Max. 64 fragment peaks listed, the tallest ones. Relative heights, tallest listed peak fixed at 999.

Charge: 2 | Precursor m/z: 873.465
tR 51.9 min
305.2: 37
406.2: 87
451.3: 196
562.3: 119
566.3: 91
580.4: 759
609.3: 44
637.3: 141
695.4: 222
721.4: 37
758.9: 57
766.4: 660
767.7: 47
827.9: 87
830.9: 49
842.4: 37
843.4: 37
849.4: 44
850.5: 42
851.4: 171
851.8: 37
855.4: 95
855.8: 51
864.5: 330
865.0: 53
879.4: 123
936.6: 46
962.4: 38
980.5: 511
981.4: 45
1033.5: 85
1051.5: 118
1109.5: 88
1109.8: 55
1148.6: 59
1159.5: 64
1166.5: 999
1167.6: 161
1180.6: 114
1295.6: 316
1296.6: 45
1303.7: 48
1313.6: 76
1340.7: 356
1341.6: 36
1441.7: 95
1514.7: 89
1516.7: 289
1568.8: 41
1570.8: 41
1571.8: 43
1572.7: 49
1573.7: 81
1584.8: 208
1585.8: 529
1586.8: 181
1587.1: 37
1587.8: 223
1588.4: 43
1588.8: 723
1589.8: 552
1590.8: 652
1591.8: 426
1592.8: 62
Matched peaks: y1 (451.3); y2 (580.4); y3 (695.4); y4 (766.4); y6 (980.5); y7 (1109.5); y8 (1180.6); y9 (1340.7); b1 (406.2); b2 (566.3); b3 (637.3); b5 (879.4); b7 (1051.5); b8 (1166.5); b9 (1295.6); y2-H2O (562.3); y5-H2O (849.4); b6-H2O (962.4); b7-H2O (1033.5); b8-H2O (1148.6); a3 (609.3); a5 (851.4); precursor-H2O++ (864.5); y6 isotope (981.4); b8 isotope (1167.6); b9 isotope (1296.6); y9 isotope (1341.6)
Leading candidate: (+304.21)-TC(+57.02)AELTADEK(+304.21)
Reliability: secure
Also possible: nothing close
Formula: C61[13C]14H126N14[15N]4O26S; Calculated mass: 1744.9162 Da; Bonds covered: 9 of 9; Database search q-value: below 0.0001; From protein: dITP/XTP pyrophosphatase (KY5_3039c, A0A291Q987); Residues: 169-178; Taxon: Streptomyces formicae; Precursor neutral mass: 1744.915 Da; Stretches of unproven order: none

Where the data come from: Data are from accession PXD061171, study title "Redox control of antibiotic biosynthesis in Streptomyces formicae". Sample: Streptomyces formicae. Sample conditions: material: whole-cell biomass; medium: SFM agar; time: 5 days growth. The peptides come from proteins digested with trypsin. Note that the data were acquired on Orbitrap Eclipse with CID fragmentation. Expect fragment mass errors of up to 0.5 m/z.